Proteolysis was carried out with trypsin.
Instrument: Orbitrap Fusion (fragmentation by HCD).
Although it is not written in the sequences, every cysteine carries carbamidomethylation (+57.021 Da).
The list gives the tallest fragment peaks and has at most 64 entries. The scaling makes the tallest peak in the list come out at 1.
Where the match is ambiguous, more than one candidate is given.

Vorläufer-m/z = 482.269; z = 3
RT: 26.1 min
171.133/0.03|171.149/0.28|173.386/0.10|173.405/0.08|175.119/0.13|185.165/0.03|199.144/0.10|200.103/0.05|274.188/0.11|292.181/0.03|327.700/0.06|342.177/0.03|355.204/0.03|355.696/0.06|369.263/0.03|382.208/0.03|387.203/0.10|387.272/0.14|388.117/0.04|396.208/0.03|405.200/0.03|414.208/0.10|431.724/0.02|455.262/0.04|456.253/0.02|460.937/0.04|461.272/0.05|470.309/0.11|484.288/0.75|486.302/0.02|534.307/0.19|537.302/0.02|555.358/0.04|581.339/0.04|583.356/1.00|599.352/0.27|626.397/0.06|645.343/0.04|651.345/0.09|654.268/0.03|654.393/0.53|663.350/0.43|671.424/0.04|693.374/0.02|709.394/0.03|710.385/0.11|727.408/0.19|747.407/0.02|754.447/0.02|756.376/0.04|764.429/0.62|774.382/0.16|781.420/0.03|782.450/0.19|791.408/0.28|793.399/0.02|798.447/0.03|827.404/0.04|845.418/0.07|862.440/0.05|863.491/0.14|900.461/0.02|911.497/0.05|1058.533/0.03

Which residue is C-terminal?
R (arginine).

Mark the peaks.
  175.119 y1 +R
  274.188 y2 +V
  387.272 y3 +I
  534.307 y4 +M[Oxidation]
  663.350 y5 +E
  791.408 y6 +Q
  396.208 y6 2+
  862.440 y7 +A
  431.724 y7 2+
  369.263 b3 +RLV
  484.288 b4 +D
  583.356 b5 +V
  292.181 b5 2+
  654.393 b6 +A
  327.700 b6 2+
  782.450 b7 +Q
  911.497 b8 +E
  456.253 b8 2+
  1058.533 b9 +M[Oxidation]
  470.309 y4-CH4SO
  599.352 y5-CH4SO
  645.343 y5-H2O
  727.408 y6-CH4SO
  774.382 y6-NH3
  387.203 y6-H2O 2+
  798.447 y7-CH4SO
  845.418 y7-NH3
  555.358 a5
  626.397 a6
  460.937 parent-CH4SO 3+
  200.103 AQ internal
  461.272 parent-CH4SO 3+ isotope

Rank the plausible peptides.
RLVDVAQEM[Oxidation]IVR (0.99)

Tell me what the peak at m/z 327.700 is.
m/z 327.700 represents b6 2+, namely the first 6 residues (RLVDVA), charge 2+.

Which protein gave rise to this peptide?
DNA-directed RNA polymerase subunit beta' (rpoC, A0A0D8FX28), residues 872 to 883.